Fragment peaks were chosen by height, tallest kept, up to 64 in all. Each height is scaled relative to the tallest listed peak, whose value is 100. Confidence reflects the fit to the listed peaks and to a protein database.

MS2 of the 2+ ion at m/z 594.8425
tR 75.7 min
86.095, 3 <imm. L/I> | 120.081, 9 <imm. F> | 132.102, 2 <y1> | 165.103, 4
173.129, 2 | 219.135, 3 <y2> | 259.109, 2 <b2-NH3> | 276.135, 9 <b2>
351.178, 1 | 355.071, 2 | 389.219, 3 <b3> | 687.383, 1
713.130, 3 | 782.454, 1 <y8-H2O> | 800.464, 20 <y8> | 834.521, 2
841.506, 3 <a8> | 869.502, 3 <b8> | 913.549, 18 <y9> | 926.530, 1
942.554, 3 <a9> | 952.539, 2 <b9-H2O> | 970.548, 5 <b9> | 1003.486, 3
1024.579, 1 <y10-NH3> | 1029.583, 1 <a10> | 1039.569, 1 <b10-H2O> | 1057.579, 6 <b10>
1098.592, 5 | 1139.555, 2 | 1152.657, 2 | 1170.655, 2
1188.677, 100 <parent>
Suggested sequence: FQLPRGGLTSI
Match probability: 0.99
PTMs: none | Theoretical neutral mass: 1187.6663 Da | Backbone bonds with an ion: 5 of 10 | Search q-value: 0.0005 | Protein: DENN domain-containing protein 3 (DENND3, A2RUS2) | Residues: 1027-1037 | Taxon: Homo sapiens | Neutral mass: 1187.670 Da

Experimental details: Sample from Homo sapiens. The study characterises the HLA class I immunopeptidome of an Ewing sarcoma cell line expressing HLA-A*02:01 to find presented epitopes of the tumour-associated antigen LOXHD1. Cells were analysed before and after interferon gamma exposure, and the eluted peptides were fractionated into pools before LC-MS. Experimental condition: run type: fraction series; strain: SK-N-MC expressing HLA-A*02:01; material: cells; health: Ewing sarcoma; treatment: untreated; extract: HLA class I peptides (bb7.2 immunoprecipitation); fraction: 7. Undigested sample; no protease applied. Data were collected on Orbitrap Fusion.